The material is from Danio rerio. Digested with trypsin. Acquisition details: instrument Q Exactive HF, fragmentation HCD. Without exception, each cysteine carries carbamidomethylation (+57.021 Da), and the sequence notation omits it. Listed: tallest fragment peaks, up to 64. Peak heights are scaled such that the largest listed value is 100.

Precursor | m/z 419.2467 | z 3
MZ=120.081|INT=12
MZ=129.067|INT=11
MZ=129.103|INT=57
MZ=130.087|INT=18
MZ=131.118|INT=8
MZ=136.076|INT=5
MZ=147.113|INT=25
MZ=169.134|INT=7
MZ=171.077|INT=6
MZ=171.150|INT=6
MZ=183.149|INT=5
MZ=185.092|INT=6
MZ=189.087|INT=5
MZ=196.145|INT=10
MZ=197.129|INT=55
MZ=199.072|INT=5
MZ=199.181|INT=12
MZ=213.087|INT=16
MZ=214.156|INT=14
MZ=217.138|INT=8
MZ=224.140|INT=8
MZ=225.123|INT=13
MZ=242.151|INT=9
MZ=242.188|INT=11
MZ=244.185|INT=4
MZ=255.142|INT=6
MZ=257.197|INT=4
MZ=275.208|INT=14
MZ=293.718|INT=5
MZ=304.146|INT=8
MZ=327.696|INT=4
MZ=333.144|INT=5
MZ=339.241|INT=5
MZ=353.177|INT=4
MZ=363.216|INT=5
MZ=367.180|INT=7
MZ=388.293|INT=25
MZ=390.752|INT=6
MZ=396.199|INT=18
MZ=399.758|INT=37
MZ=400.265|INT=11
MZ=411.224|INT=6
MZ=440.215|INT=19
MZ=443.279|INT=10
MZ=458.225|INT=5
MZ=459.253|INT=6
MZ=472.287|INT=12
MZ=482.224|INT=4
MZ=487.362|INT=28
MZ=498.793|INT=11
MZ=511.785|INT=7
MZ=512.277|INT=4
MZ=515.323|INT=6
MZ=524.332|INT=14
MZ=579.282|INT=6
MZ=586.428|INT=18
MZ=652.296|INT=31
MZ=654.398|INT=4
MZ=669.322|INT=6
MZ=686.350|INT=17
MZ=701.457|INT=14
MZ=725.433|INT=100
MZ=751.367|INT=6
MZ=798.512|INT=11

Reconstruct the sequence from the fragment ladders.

The 3+ precursor at m/z 419.2467 corresponds to a neutral mass of 1254.718 Da.

The y ladder begins at 19.018 (water plus a proton) and is read from the C-terminus:
y1 147.113: +128.095 = K
y2 275.208: +128.095 = K
y3 388.293: +113.085 = L/I
y4 487.362: +99.069 = V
y5 586.428: +99.066 = V
y6 701.457: +115.029 = D
y7 798.512: +97.055 = P
From the final y ion to the full peptide (MH+): 457.21 = a gap of unknown composition

Beginning at a proton (1.007), read the b ions from the N-terminus:
b2 242.151: +241.144 = a gap (could be L/I + Q, in either order)
b4 458.225: +216.074 = a gap (could be D + T, or E + S, in either order)

Reading, N- to C-terminus: [gap 241.144][gap 216.074]PDVVLKK (unresolved stretches are given as masses). Read L as L or I.

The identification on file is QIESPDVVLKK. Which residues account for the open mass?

241.144 = QI (calculated 241.143)
216.074 = ES (calculated 216.075)
Its calculated mass is 1254.718 Da, and the precursor gives 1254.718.

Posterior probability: 0.99
Fragment ions: 129.103 y1-H2O | 130.087 y1-NH3 | 147.113 y1 | 214.156 a2 | 224.140 b2-H2O | 225.123 b2-NH3 | 242.151 b2 | 244.185 y4++ | 257.197 y2-H2O | 275.208 y2 | 293.718 y5++ | 388.293 y3 | 390.752 y7-H2O++ | 399.758 y7++ | 411.224 PDVV internal | 440.215 b4-H2O | 443.279 y8++ | 458.225 b4 | 487.362 y4 | 498.793 y9-H2O++ | 586.428 y5 | 652.296 b6-H2O | 701.457 y6 | 751.367 b7-H2O | 798.512 y7